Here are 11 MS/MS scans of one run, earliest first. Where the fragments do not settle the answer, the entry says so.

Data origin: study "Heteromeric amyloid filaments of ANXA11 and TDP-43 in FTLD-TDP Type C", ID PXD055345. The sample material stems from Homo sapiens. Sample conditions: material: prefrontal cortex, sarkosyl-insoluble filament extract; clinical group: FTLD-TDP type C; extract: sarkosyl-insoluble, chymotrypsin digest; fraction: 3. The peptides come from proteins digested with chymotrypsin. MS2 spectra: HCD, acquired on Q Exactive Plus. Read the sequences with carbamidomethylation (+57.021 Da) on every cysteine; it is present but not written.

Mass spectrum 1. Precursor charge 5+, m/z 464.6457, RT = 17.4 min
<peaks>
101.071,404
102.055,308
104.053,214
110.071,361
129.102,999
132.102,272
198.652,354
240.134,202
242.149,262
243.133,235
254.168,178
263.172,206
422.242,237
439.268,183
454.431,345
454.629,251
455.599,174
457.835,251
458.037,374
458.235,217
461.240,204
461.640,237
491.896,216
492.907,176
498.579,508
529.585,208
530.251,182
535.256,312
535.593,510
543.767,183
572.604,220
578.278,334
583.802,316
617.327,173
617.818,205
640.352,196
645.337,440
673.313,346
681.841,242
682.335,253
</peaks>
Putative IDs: {"KKALEQQMESHREAHQKQL": "90%"}
Explained intensity: 36% | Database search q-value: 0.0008 | Protein match: Kinesin heavy chain isoform 5C (KIF5C, O60282) | Location: 700-718 | Protein's organism: Homo sapiens | Cleavage: one end was not made by the enzyme | Stretches of unproven order: A3-Q7, S10-Q18
Fragment ions:
132.10: y1+
617.33: y10++
681.84: y11++
498.58: y12+++
129.10: b2++
242.15: y2-H2O+
243.13: y2-NH3+
461.24: precursor-NH3^5
101.07: immonium Q
102.06: immonium E
104.05: immonium M
110.07: immonium H

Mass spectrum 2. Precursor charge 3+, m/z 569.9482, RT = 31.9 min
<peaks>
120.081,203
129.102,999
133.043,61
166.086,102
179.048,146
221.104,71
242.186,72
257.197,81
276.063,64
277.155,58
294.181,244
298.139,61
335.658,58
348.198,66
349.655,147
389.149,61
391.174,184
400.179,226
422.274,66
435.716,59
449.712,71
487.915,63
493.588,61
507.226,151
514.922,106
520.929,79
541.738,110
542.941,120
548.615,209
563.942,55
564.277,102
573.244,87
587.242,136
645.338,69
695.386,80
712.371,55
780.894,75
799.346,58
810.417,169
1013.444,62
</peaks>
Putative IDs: {"M(ox)HRQETVDCLKKF": "98%"}
Explained intensity: 59% | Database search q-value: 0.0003 | Cleavage: one end was not made by the enzyme | Stretches of unproven order: Q4-E5
Fragment ions:
166.09: y1+
294.18: y2+
422.27: y3+
695.39: y5+
348.20: y5++
810.42: y6+
712.37: y11++
780.89: y12++
221.10: b3++
349.66: b5++
799.35: b6+
400.18: b6++
449.71: b7++
1013.44: b8+
507.23: b8++
587.24: b9++
277.16: y2-NH3+
391.17: b6-H2O++
548.62: precursor-CH4SO+++
563.94: precursor-H2O+++
564.28: precursor-NH3+++
242.19: LK internal
257.20: KK internal
276.06: DC internal
389.15: DCL internal
120.08: immonium F
133.04: immonium C(cam)

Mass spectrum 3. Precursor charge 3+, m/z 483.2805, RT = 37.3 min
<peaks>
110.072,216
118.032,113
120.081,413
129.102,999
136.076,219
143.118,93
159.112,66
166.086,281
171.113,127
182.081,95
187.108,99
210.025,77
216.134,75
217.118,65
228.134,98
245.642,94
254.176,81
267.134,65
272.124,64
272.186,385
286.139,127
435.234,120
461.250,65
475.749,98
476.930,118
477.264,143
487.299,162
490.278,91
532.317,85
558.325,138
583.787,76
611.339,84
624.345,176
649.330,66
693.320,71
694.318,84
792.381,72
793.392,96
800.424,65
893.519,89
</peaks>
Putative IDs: {"LGDVAVVVHPGKKE": "90%"}
Explained intensity: 15% | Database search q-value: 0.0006 | Protein match: Dihydropyrimidinase-related protein 5 (DPYSL5, Q9BPU6) | Location: 493-506 | Protein's organism: Homo sapiens | Cleavage: one end was not made by the enzyme | Stretches of unproven order: L1-G2, A5-V6, V7-H9, P10-E14
Fragment ions:
558.33: y5+
893.52: y8+
532.32: y10++
171.11: b2+
286.14: b3+
143.12: a2+
110.07: immonium H

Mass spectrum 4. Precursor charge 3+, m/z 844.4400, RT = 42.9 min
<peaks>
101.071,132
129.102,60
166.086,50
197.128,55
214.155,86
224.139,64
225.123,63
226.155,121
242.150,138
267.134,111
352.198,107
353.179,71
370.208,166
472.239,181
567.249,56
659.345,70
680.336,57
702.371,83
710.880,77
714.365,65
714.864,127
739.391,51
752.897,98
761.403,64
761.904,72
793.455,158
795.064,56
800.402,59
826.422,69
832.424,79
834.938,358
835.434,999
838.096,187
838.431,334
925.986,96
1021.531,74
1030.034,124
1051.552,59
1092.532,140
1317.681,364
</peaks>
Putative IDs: {"ESVNHIHQHDIVHRDLKPENL isolated at M+1": "60%"}
Fragment ions:
472.24: y4+
925.99: y15++
567.25: b5+
680.34: b6+
1030.03: b17++
838.10: precursor-H2O+++
838.43: precursor-NH3+++
101.07: immonium Q

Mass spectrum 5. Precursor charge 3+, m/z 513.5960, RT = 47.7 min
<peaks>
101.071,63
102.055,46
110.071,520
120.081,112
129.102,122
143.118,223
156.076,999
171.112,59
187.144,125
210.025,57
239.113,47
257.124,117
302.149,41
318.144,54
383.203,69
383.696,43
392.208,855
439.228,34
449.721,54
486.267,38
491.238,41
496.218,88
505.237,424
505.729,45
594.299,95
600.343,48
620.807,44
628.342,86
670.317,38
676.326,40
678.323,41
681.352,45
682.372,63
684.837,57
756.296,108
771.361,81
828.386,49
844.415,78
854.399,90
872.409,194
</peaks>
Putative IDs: {"GLQCTRAAPLDSIH": "85%"}
Explained intensity: 38% | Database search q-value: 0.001 | Protein match: Fatty acid synthase (FASN, P49327) | Location: 2270-2283 | Protein's organism: Homo sapiens | Cleavage: one end was not made by the enzyme | Stretches of unproven order: G1-L2, C4-A8, P9-I13
Fragment ions:
156.08: y1+
681.35: y6+
620.81: y11++
684.84: y12++
171.11: b2+
676.33: y12-NH3++
143.12: a2+
101.07: immonium Q
110.07: immonium H

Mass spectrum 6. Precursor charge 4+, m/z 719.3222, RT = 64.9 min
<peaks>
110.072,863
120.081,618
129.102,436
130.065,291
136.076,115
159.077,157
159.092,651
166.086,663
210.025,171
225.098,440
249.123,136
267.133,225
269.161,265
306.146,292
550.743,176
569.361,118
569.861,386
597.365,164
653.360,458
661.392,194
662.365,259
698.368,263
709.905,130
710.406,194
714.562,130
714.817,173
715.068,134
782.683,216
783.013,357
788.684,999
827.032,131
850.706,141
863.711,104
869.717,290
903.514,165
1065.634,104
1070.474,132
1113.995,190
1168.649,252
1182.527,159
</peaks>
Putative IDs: {"HSESGSFRPDSPGSGNARPNNPDWGTF isolated at M+1": "90%"}
Explained intensity: 54% | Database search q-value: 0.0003 | Protein match: Fibrinogen alpha chain (FGA, P02671) | Location: 387-413 | Protein's organism: Homo sapiens | Stretches of unproven order: H1-S2, E3-D10, S11-S14, G15-D23
Fragment ions:
166.09: y1+
267.13: y2+
225.10: b2+
550.74: b10++
714.82: b14++
1182.53: b23++
788.68: b23+++
850.71: b24+++
869.72: b25+++
249.12: y2-H2O+
306.15: y3-H2O+
714.56: precursor-H2O++++
159.08: GT internal
110.07: immonium H
120.08: immonium F
159.09: immonium W

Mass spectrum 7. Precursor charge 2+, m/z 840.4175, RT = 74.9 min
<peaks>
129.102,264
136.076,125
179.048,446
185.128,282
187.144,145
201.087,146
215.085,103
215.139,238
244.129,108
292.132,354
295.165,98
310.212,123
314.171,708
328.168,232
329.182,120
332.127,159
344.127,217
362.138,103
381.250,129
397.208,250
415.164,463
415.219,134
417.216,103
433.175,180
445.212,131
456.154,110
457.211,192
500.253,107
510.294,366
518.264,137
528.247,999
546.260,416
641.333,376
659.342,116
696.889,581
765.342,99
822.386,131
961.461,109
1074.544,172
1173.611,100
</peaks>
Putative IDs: {"GYKGEETPVIVGSALC": "90%"}
Explained intensity: 16% | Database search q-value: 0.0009 | Protein match: Elongation factor Tu, mitochondrial (TUFM, P49411) | Location: 210-225 | Protein's organism: Homo sapiens | Cleavage: one end was not made by the enzyme | Stretches of unproven order: G1-T7, P8-V9, G12-S13
Fragment ions:
179.05: y1+
292.13: y2+
765.34: b7+
961.46: b9+
1074.54: b10+
1173.61: b11+
659.34: b13++
136.08: immonium Y

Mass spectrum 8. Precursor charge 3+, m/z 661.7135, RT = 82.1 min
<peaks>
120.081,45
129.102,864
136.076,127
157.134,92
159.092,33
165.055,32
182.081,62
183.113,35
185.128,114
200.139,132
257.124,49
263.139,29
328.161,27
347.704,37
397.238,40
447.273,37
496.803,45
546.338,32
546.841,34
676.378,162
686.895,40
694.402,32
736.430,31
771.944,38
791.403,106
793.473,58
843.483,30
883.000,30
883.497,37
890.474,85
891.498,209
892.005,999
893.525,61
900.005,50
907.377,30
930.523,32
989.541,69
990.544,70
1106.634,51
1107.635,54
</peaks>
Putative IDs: {"LAANAAVTAAAKGQGVLSEKL": "90%"}
Explained intensity: 15% | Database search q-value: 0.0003 | Protein match: Isoform 2 of Receptor expression-enhancing protein 2 (REEP2, Q9BRK0-2) | Location: 128-148 | Protein's organism: Homo sapiens | Cleavage: one end was not made by the enzyme | Stretches of unproven order: L1-A2, A3-A5, T8-K12, G13-L21
Fragment ions:
930.52: y9+
686.90: y14++
736.43: y15++
771.94: y16++
900.01: y19++
185.13: b2+
891.50: y19-NH3++
157.13: a2+

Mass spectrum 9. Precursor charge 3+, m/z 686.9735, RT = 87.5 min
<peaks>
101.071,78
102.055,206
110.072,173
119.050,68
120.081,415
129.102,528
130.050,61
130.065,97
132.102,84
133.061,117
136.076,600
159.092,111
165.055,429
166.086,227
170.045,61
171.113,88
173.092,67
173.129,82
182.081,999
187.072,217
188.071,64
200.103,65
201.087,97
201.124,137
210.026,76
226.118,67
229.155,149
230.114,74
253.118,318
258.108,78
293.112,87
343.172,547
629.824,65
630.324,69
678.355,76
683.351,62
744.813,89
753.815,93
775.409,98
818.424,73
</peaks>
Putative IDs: {"RADPKDFNCWESLGEAY isolated at M+1": "90%"}
Explained intensity: 59% | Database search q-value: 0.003 | Protein match: Superkiller complex protein 3 (SKIC3, Q6PGP7) | Location: 592-608 | Protein's organism: Homo sapiens | Stretches of unproven order: R1-D3, P4-D6, F7-S12, L13-E15
Fragment ions:
182.08: y1+
253.12: y2+
343.17: b3+
683.35: b6+
753.82: b12++
744.81: b12-H2O++
171.11: LG internal
173.09: EA-CO internal
173.13: SL-CO internal
187.07: AD internal
201.09: EA internal
201.12: SL internal
258.11: GEA internal
102.06: immonium E
120.08: immonium F
136.08: immonium Y
159.09: immonium W

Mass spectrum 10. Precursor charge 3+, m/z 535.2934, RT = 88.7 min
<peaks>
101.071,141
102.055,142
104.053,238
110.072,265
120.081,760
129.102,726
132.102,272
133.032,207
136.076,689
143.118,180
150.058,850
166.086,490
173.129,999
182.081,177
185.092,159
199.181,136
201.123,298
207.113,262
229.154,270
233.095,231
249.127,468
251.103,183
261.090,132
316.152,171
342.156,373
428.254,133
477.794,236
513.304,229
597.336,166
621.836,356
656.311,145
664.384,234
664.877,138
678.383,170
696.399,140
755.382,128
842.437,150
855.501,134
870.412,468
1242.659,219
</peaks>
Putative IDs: {"RKSIGALEVACGIVM": "90%"}
Explained intensity: 27% | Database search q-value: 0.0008 | Protein match: Novel acetylcholine receptor chaperone (TMEM35A, Q53FP2) | Location: 65-79 | Protein's organism: Homo sapiens | Cleavage: one end was not made by the enzyme | Stretches of unproven order: R1-E8, C11-G12
Fragment ions:
150.06: y1+
249.13: y2+
855.50: b8+
428.25: b8++
477.79: b9++
513.30: b10++
1242.66: b12+
621.84: b12++
678.38: b13++
102.06: immonium E
104.05: immonium M

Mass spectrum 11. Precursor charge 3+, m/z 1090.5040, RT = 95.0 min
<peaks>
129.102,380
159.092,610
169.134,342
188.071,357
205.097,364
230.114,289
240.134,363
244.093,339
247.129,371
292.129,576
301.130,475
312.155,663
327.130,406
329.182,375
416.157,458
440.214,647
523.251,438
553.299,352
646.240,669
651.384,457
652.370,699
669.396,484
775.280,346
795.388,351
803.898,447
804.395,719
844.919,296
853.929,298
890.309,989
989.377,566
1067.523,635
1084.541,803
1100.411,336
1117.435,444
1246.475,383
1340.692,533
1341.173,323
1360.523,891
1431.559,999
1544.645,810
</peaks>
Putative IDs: {"QKEALVNWDPVDQTVLANEQVDEHGCSW isolated at M+2": "75%", "QKEALVNWDPVDQ(deam)TVLANEQVDEHGCSW isolated at M+1": "10%"}
Protein match: Leucine--tRNA ligase, mitochondrial (LARS2, Q15031) | Location: 200-227 | Protein's organism: Homo sapiens
Fragment ions for the leading candidate:
205.10: y1+
292.13: y2+
646.24: y5+
775.28: y6+
890.31: y7+
989.38: y8+
1117.44: y9+
1246.48: y10+
1360.52: y11+
1431.56: y12+
1544.65: y13+
669.40: b6+
1084.54: b9+
1100.41: y9-NH3+
240.13: b2-NH3+
440.21: b4-NH3+
553.30: b5-NH3+
651.38: b6-H2O+
652.37: b6-NH3+
1067.52: b9-NH3+
803.90: b14-H2O++
804.40: b14-NH3++
853.93: b15-NH3++
230.11: QT internal
244.09: DQ internal
301.13: NW internal
312.16: DPV internal
329.18: KEA internal
416.16: NWD internal
159.09: immonium W